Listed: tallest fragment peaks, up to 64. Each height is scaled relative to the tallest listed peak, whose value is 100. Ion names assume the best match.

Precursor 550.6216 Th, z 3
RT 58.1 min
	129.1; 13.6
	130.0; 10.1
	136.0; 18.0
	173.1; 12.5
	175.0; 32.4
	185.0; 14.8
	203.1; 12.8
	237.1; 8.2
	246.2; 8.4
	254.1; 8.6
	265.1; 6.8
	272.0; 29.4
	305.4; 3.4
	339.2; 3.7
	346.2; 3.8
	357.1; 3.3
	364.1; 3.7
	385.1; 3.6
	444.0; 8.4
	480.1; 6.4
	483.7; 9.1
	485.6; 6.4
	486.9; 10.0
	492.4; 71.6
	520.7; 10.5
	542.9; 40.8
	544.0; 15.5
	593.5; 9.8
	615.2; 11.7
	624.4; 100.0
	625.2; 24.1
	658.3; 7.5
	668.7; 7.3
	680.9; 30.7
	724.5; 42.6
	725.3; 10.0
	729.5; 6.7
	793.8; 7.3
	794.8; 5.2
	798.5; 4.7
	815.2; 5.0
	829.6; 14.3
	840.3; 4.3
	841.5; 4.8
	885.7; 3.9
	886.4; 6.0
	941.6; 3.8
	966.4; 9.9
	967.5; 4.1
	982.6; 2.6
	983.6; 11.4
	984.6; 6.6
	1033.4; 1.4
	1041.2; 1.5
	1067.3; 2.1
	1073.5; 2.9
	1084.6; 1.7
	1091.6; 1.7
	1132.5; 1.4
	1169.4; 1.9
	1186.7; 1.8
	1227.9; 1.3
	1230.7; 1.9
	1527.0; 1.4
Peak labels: 886.4 [y7], 444.0 [y7^2], 983.6 [y8], 492.4 [y8^2], 1084.6 [y9], 542.9 [y9^2], 624.4 [y10^2], 680.9 [y11^2], 724.5 [y12^2], 203.1 [b2], 798.5 [y6-17], 185.0 [b2-18], 272.0 [b3-18], 385.1 [b4-18], 729.5 [b13-18^2], 175.0 [y1 or a2], 136.0 [immonium Y], 984.6 [y8 isotope]
Peptide: DSSLYTPALEELRR (99%)
Modified residues: none
Molecular formula: C71H116N20O25
Calculated monoisotopic mass: 1648.8420 Da
Residues whose order the peaks leave open: D1-S2, A8-R14

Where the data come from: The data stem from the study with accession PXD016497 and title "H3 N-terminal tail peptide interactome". Organism(s): Xenopus laevis. Sample conditions: material: egg extract; extract: biotinylated H3.3 N-terminal tail peptide pull-down, streptavidin beads. Enzyme used for proteolysis: trypsin. MS2 spectra: HCD, acquired on Orbitrap Fusion. Low-resolution MS/MS; allow 0.5 m/z on fragment masses.